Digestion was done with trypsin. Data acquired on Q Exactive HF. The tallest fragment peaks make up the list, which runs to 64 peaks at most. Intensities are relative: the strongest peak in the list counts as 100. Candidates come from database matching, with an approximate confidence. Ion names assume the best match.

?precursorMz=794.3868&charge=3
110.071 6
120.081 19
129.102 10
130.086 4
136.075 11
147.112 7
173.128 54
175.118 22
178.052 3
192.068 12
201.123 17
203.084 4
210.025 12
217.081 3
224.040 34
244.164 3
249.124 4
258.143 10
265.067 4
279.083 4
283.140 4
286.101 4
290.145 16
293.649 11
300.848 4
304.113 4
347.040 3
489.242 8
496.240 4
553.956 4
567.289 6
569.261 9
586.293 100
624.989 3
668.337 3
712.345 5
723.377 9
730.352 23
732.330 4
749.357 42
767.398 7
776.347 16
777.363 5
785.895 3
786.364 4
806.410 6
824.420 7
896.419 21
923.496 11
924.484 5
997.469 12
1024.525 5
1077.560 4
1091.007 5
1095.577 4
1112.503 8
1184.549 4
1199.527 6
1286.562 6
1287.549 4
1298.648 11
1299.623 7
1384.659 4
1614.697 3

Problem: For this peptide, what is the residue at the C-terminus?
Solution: R, that is, arginine.

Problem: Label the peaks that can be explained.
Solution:
- 175.118: y_1 +R
- 489.242: y_4 +GQE
- 586.293: y_5 +P
- 293.649: y_5++
- 749.357: y_6 +Y
- 896.419: y_7 +F
- 997.469: y_8 +T
- 1112.503: y_9 +D
- 1199.527: y_10 +S
- 1286.562: y_11 +S
- 767.398: b_8
- 824.420: b_9 +G
- 923.496: b_10 +V
- 1024.525: b_11 +T
- 1095.577: b_12 +A
- 1384.659: b_15 +SSD
- 569.261: y_5-NH3
- 732.330: y_6-NH3
- 806.410: b_9-H2O
- 1077.560: b_12-H2O
- 173.128: int VT-CO
- 201.123: int VT
- 217.081: int DT
- 249.124: int TF
- 258.143: int GVT
- 283.140: int PGQ
- 286.101: int SDT-H2O
- 304.113: int SDT
- 110.071: imm. H
- 120.081: imm. F
- 136.075: imm. Y

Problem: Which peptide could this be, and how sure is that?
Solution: SVGATTHIGVTASSDTFYPGQER
Match confidence: 98%
Other contenders: n/a

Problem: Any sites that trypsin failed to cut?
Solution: Missed cleavages: none.

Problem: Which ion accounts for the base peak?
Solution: The signal at m/z 586.293 corresponds to y_5, namely the last 5 residues (PGQER), charge 1+.

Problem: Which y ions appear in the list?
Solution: y1, y4, y5, y6, y7, y8, y9, y10 and y11.

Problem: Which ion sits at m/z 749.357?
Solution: m/z 749.357 is due to y_6, that is, the last 6 residues (YPGQER), charge 1+.